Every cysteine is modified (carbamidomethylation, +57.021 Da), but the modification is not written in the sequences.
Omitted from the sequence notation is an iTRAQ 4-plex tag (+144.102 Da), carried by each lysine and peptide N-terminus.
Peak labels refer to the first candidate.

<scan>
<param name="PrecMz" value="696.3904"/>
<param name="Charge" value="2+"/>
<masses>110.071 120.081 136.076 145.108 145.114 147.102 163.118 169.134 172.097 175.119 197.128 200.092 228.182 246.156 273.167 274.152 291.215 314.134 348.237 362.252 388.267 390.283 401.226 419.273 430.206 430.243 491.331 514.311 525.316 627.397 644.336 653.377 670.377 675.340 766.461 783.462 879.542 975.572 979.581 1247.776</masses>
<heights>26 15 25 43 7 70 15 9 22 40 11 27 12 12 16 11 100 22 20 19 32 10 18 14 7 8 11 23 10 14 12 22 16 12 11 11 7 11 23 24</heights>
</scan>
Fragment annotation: 291.22 -> y1; 388.27 -> y2; 274.15 -> b1; 430.24 -> b3; 644.34 -> b5; 246.16 -> a1; 120.08 -> imm. F; 145.11 -> tag ion
Peptide call: EVGVDVNFPK
How sure: firm, 99%
Modifications: only the fixed ones; Theoretical neutral mass: 1390.7700 Da; Share of listed intensity explained: 28%; Backbone bonds with an ion: 5 of 9; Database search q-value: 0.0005; Species: Mus musculus; Neutral mass: 1390.766 Da; Residues whose order the peaks leave open: V2-G3, V4-D5, V6-F8

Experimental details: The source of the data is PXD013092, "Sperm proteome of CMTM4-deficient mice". Sample species: Mus musculus. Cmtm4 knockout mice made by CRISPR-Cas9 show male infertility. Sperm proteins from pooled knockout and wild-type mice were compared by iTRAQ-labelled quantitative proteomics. The sample: material: sperm; itraq mix: Cmtm4 knockout and wild type. Digested with trypsin. Instrument of acquisition: Q Exactive.